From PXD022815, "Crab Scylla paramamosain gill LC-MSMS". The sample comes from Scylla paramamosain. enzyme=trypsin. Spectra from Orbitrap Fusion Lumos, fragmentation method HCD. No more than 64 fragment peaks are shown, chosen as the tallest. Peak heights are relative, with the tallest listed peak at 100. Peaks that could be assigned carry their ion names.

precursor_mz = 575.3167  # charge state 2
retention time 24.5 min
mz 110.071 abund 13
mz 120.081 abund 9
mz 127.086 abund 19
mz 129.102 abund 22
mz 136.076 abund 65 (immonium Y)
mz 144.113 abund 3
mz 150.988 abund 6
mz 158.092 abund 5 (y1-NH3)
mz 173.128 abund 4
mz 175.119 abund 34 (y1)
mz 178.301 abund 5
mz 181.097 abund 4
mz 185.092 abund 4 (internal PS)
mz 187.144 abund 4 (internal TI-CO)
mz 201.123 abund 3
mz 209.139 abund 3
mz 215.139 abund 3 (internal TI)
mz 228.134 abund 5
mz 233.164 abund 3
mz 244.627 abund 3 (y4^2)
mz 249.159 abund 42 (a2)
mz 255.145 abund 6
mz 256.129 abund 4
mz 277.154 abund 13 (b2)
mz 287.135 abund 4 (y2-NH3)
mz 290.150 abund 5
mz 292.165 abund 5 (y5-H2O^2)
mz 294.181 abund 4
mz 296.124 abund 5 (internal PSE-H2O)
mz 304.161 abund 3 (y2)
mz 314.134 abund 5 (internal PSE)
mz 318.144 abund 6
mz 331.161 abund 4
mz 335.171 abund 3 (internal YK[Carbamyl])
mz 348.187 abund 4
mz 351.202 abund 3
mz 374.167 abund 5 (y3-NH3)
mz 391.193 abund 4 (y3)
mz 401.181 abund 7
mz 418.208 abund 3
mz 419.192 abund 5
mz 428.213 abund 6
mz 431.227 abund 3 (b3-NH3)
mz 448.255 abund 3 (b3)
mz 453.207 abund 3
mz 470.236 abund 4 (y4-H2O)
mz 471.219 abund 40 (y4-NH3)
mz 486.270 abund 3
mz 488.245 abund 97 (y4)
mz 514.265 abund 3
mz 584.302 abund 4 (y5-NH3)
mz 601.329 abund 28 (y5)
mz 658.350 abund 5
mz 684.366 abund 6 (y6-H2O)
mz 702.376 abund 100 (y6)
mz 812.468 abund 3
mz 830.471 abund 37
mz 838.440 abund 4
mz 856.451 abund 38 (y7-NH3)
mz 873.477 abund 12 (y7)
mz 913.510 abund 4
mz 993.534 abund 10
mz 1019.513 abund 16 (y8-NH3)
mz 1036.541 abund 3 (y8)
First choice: IYK[Carbamyl]TIPSER
P(correct): 90%
Mods: carbamylation on K3
Calculated monoisotopic mass: 1148.6190 Da
Precursor error: -0.1 ppm
Bond coverage: 8 of 8
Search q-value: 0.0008
Taxon: Scylla paramamosain
Precursor neutral mass: 1148.619 Da
Residues whose order the peaks leave open: none